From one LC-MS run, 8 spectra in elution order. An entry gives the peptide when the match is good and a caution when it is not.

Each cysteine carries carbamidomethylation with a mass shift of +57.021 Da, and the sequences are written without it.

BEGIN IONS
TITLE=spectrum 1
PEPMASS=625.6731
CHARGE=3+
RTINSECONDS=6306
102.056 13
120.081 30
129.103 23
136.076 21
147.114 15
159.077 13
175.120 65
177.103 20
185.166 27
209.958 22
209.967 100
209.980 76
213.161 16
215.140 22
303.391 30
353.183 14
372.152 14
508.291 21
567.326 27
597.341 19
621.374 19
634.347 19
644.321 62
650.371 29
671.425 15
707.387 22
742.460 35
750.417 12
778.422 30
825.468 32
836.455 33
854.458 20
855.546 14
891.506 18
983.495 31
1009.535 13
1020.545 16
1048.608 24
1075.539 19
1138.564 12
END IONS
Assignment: RVVCEPLELAQEFRK at M+1
Assignment confidence: confident, 99%
Explained intensity: 32%
Bond coverage: 7 of 14
Protein match: NADH dehydrogenase [ubiquinone] iron-sulfur protein 3, mitochondrial (ND-30, Q9VZU4)
Residues whose order the peaks leave open: R1-E5, Q11-R14
Annotation: 147.114 [y1 +K]; 707.387 [y5]; 778.422 [y6 +A]; 891.506 [y7 +L]; 1020.545 [y8 +E]; 567.326 [y9++ +L]; 644.321 [b5]; 854.458 [b7 +PL]; 983.495 [b8 +E]; 129.103 [y1-H2O]; 836.455 [b7-H2O]; 102.056 [imm E]; 120.081 [imm F]

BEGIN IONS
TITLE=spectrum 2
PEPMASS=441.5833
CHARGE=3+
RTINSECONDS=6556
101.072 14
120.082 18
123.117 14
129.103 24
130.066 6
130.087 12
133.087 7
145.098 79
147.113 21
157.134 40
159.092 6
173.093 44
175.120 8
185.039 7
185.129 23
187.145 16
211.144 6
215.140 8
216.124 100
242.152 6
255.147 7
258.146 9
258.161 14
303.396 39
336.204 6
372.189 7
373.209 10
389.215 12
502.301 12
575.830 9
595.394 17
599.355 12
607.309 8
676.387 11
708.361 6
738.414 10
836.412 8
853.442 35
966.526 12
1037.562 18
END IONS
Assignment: TALAIDTIINQK with a sodium ion in place of a proton (+21.982 Da); the site is not settled
Assignment confidence: fairly confident, 90%
Protein match: ATP synthase subunit alpha, mitochondrial (blw, P35381)
Annotation: 147.113 [y1 +K]; 389.215 [y3 +NQ]; 502.301 [y4 +I]; 853.442 [y7 +D[Cation:Na]TI]; 966.526 [y8 +I]; 1037.562 [y9 +A]; 575.830 [y10++ +L]; 173.093 [b2 +TA]; 607.309 [b6]; 708.361 [b7 +T]; 129.103 [y1-H2O]; 130.087 [y1-NH3]; 258.146 [y2-NH3]; 372.189 [y3-NH3]; 836.412 [y7-NH3]; 145.098 [a2]; 157.134 [int. AL-CO]; 185.129 [int. AL]; 187.145 [int. TI-CO]; 215.140 [int. TI]; 101.072 [imm Q]

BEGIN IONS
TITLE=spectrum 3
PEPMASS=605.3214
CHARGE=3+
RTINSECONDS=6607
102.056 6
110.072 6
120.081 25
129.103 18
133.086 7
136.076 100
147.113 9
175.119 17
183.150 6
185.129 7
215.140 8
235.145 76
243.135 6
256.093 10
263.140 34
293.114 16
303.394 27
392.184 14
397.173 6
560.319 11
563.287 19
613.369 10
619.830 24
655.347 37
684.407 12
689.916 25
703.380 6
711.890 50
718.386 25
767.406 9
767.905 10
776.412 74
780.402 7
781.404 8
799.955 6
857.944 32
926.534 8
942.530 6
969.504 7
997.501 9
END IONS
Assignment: unassigned

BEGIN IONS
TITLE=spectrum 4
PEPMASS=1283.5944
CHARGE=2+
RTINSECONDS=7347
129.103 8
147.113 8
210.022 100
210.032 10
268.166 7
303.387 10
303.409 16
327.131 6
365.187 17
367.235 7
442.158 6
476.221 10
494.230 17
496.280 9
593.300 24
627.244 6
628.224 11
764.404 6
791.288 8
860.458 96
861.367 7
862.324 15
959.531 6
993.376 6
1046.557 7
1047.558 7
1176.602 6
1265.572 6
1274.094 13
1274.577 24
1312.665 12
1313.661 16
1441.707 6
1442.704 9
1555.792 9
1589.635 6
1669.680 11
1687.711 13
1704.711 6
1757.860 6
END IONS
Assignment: QNTDGEYAMLEHESVPGIVESMK at M+2
Assignment confidence: fairly confident, 90%
Explained intensity: 60%
Bond coverage: 9 of 22
Protein match: Isocitrate dehydrogenase (NAD(+)) 3 non-catalytic subunit gamma, isoform A (Idh3g, Q8MT18)
Residues whose order the peaks leave open: Q1-L10, H12-E13, P16-I18, S21-M22
Annotation: 147.113 [y1 +K]; 365.187 [y3 +SM]; 494.230 [y4 +E]; 593.300 [y5 +V]; 860.458 [y8 +PGI]; 959.531 [y9 +V]; 1046.557 [y10 +S]; 1312.665 [y12 +HE]; 1441.707 [y13 +E]; 1704.711 [b15]; 129.103 [y1-H2O]; 476.221 [y4-H2O]; 327.131 [b3-NH3]; 442.158 [b4-NH3]; 627.244 [b6-H2O]; 628.224 [b6-NH3]; 791.288 [b7-NH3]; 862.324 [b8-NH3]; 993.376 [b9-NH3]; 1687.711 [b15-NH3]; 268.166 [int. PGI]; 367.235 [int. VPGI]; 496.280 [int. PGIVE]; 1047.558 [y10 isotope]; 1313.661 [y12 isotope]; 1442.704 [y13 isotope]

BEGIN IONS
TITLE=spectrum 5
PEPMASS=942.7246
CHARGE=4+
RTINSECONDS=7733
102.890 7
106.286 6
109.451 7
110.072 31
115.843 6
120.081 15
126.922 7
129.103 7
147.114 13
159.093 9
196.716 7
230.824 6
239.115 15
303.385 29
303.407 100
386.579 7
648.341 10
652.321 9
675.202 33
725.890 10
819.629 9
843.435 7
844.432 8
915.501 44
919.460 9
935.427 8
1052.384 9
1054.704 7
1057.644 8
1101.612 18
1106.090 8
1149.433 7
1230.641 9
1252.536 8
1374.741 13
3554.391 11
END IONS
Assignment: HTNIDTVIIREQTEGEYSALEHESVPGIVECLK at M+1
Assignment confidence: doubtful, 30%
Other contenders: HTN[Deamidated]IDTVIIREQTEGEYSALEHESVPGIVECLK (doubtful, 25%); HTNIDTVIIREQ[Deamidated]TEGEYSALEHESVPGIVECLK (doubtful, 5%)
The 1 Da shift has two readings: isotope or deamidation.
Annotation for the leading candidate: 147.114 [y1 +K]; 648.341 [y5]; 915.501 [y8 +PGI]; 1101.612 [y10 +SV]; 1230.641 [y11 +E]; 239.115 [b2 +HT]; 129.103 [y1-H2O]; 110.072 [imm H]

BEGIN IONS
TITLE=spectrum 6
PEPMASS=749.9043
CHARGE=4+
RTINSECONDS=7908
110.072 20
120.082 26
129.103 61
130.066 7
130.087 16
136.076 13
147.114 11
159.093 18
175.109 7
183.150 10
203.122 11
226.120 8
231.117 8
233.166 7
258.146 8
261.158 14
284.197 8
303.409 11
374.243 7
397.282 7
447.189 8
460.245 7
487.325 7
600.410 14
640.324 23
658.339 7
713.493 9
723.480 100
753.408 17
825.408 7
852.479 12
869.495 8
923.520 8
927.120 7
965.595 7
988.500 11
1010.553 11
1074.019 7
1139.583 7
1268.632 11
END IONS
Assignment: TTKESLVYSLEHTNQEGLDHILLLNK at M+1
Assignment confidence: fairly confident, 85%
Explained intensity: 34%
Bond coverage: 8 of 25
Protein match: Delta(3,5)-Delta(2,4)-dienoyl-CoA isomerase, mitochondrial (Dmel\CG9577, Q9W5W8)
Residues whose order the peaks leave open: T1-E4, S5-L18, D19-H20
Annotation: 147.114 [y1 +K]; 261.158 [y2 +N]; 374.243 [y3 +L]; 487.325 [y4 +L]; 600.410 [y5 +L]; 713.493 [y6 +I]; 965.595 [y8 +DH]; 460.245 [b4]; 129.103 [y1-H2O]; 130.087 [y1-NH3]; 175.109 [a2]; 110.072 [imm H]; 136.076 [imm Y]

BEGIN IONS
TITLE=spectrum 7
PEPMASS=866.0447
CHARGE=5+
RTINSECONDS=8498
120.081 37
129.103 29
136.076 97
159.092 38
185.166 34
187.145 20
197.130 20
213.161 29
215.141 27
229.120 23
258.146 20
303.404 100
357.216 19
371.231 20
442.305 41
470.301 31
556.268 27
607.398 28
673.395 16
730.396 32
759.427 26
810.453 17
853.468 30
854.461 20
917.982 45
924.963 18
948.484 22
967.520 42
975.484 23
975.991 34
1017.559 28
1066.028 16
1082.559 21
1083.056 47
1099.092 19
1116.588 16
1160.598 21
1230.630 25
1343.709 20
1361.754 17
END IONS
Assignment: ITVFSERDPANINWASAGAEYVVESTGVFTTIDKASTHLK at M+1
Assignment confidence: leaning, 75%
Other contenders: ITVFSERDPANIN[Deamidated]WASAGAEYVVESTGVFTTIDKASTHLK (doubtful, 15%)
The 1 Da shift has two readings: isotope or deamidation.
Protein match: Glyceraldehyde-3-phosphate dehydrogenase 1 (Gapdh1, P07486)
Annotation for the leading candidate: 1361.754 [y12]; 759.427 [y14++ +GV]; 853.468 [y16++ +ST]; 917.982 [y17++ +E]; 967.520 [y18++ +V]; 215.141 [b2 +IT]; 948.484 [b8]; 1116.588 [b10 +PA]; 1230.630 [b11 +N]; 1343.709 [b12 +I]; 129.103 [y1-H2O]; 197.130 [b2-H2O]; 187.145 [a2]; 229.120 [int. VE]; 258.146 [int. TGV]; 357.216 [int. IDK]; 120.081 [imm F]; 136.076 [imm Y]; 159.092 [imm W]

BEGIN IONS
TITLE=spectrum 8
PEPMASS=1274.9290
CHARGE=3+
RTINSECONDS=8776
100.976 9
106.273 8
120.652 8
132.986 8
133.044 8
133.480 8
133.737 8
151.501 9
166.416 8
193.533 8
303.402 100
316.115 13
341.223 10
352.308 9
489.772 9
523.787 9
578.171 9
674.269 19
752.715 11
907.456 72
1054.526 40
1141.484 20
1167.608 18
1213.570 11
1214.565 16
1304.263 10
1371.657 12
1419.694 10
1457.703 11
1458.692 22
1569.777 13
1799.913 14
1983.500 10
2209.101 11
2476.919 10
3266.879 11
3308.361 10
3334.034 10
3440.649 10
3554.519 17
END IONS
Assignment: HLANMMGADAETFTQEDIDEAISYLFPSGLYDQK at M+2
Assignment confidence: tentative, 60%
Annotation: 907.456 [y8]; 1054.526 [y9 +F]; 1167.608 [y10 +L]; 1141.484 [b11]; 316.115 [int. DAE]

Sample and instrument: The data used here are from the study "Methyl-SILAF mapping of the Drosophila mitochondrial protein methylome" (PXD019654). The sample analysed here came from Drosophila melanogaster. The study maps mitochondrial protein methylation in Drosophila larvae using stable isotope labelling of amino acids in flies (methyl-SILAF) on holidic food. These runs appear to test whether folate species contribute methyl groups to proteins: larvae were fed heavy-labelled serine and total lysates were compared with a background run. Digestion was done with trypsin. Fragmentation method: HCD.